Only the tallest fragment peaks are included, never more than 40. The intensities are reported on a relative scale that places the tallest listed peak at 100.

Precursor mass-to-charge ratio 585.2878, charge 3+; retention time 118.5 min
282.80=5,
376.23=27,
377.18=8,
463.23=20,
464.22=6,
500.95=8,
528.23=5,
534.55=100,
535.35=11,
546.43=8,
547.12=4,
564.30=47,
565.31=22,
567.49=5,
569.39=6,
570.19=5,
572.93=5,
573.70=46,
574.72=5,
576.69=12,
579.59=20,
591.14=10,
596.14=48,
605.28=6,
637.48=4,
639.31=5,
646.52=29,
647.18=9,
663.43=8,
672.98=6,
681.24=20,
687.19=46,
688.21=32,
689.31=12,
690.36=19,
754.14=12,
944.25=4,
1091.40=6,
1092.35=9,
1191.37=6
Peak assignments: 282.80: y3^2; 376.23: y1; 377.18: y1 M+1; 463.23: y2; 464.22: y2 M+1; 534.55: y7^2; 564.30: y3; 565.31: y3 M+1; 579.59: p-H2O^3; 591.14: y8^2; 596.14: b9^2; 646.52: b10^2; 663.43: y4; 681.24: b11-H2O^2 or b11-NH3^2; 687.19: b5; 754.14: y10^2; 944.25: b7; 1091.40: b8
Call: SC(cam)YYLPC(cam)FVTSK(tmt)
Chance of being right: 99%
Modified residues: carbamidomethylation on C2, carbamidomethylation on C7 and a TMT 6/10/11-plex tag on K12
Molecular formula: C77[13C]4H121N16[15N]O22S2
Theoretical neutral mass: 1752.8418 Da
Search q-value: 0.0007
Protein match: Metalloproteinase inhibitor 3 (TIMP3, P35625)

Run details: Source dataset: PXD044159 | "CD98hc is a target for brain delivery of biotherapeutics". The biological material was derived from Homo sapiens. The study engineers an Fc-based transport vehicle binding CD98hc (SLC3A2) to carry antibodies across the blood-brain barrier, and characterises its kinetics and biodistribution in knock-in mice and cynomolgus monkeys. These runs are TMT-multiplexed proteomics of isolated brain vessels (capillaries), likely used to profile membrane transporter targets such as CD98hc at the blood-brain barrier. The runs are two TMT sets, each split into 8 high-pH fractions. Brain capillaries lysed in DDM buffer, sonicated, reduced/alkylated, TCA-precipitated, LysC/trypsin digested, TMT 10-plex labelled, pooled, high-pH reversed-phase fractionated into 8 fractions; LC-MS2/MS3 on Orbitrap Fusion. Proteins were cut into peptides with trypsin. Instrument used: Orbitrap Fusion. Fragmentation used: CID. Fragment m/z values are accurate only to about 0.5.